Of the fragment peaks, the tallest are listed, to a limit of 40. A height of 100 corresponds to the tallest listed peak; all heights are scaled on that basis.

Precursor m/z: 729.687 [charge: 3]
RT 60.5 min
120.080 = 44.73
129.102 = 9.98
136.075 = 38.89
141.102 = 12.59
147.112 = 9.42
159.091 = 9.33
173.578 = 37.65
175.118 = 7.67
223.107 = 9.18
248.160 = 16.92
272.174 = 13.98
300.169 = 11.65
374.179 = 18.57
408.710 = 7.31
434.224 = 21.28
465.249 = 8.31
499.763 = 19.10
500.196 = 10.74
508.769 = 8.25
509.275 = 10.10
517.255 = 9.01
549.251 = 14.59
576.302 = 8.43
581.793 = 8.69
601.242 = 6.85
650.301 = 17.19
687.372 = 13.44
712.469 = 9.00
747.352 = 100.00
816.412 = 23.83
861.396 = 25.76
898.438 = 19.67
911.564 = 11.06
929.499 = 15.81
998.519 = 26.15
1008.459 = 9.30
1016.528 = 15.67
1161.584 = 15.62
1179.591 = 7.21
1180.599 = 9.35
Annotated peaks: [(147.112, "y_1"), (248.160, "y_2"), (434.224, "y_4"), (549.251, "y_5"), (650.301, "y_6"), (747.352, "y_7"), (374.179, "y_7^2"), (861.396, "y_8"), (1008.459, "y_9"), (300.169, "b_2"), (687.372, "b_5"), (816.412, "b_6"), (408.710, "b_6^2"), (929.499, "b_7"), (465.249, "b_7^2"), (1016.528, "b_8"), (508.769, "b_8^2"), (1179.591, "b_9"), (129.102, "y_1-H2O"), (998.519, "b_8-H2O"), (499.763, "b_8-H2O^2"), (1161.584, "b_9-H2O"), (272.174, "a_2"), (500.196, "internal PTDGE"), (601.242, "internal PTDGET"), (120.080, "imm F"), (136.075, "imm Y"), (159.091, "imm W"), (509.275, "b_8^2 13C"), (1180.599, "b_9 13C")]
Best hit: LWLHHELSYFNPTDGETK, very high, 99%
Modified residues: none
Molecular formula: C101H143N25O30
Calculated mass: 2186.0433 Da
Backbone bonds with an ion: 13 of 17
Measured neutral mass: 2186.039 Da

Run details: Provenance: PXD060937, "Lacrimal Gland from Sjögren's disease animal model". Taxonomy: Mus musculus. Recorded for this sample: material: lacrimal gland; strain: NOR/LtJ (NOD-derived); health: Sjögren's disease model (dry eye); time: 38 weeks of age; extract: urea lysate, S-Trap tryptic digest. Digestion protease: trypsin. Recorded with HCD fragmentation (instrument: Orbitrap Fusion ETD).